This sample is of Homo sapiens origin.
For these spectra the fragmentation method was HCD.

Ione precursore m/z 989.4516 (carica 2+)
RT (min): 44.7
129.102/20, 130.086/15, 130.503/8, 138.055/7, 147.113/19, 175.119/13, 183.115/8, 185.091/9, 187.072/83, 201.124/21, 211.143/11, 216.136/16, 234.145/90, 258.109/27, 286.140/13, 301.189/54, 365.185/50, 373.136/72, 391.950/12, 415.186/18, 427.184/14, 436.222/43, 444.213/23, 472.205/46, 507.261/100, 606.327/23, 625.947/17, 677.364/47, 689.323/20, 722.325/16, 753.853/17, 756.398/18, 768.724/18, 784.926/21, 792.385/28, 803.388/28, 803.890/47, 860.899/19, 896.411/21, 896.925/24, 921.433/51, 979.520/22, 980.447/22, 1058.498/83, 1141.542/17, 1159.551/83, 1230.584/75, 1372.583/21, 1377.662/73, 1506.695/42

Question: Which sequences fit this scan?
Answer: GEADVEFATHEDAVAAMSK
Est. probability: 99%

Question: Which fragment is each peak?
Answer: 507.261 [y5], 234.145 [y2], 187.072 [b2], 1058.498 [y10], 1159.551 [y11], 1230.584 [y12], 1377.662 [y13], 373.136 [b4], 921.433 [y9], 365.185 [y3], 677.364 [y7], 803.890 [y15(2+) M+1], 472.205 [b5], 436.222 [y4], 1506.695 [y14], 803.388 [y15(2+)], 792.385 [y8], 258.109 [b3], 606.327 [y6], 444.213 [a5], 980.447 [p-18(2+)], 1372.583 [b13], 896.411 [y17(2+)], 129.102 [y1-18], 689.323 [y13(2+)], 147.113 [y1], 860.899 [y16(2+)], 415.186 [int EADV], 1141.542 [y11-18], 753.853 [y14(2+)], 216.136 [y2-18], 130.086 [y1-17], 286.140 [int ADV]

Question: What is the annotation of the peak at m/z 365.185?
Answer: For m/z 365.185, the assignment is y3: the last 3 residues (MSK), charge 1+.